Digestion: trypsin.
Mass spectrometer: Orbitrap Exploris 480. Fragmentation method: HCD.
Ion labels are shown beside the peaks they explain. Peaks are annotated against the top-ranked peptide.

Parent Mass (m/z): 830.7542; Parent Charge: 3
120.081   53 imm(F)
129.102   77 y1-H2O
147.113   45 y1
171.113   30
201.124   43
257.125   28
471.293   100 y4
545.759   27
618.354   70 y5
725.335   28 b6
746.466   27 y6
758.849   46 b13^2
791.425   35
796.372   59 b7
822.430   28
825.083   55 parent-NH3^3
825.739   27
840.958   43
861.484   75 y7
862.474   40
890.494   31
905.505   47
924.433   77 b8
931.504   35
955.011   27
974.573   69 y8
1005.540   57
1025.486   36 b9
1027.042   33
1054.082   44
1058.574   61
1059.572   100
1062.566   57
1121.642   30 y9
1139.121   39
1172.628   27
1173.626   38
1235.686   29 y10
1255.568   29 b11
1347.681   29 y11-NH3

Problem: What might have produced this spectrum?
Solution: GRFNYSAQTTENFIDKFPNLK
Reliability: very strong
Could also be: -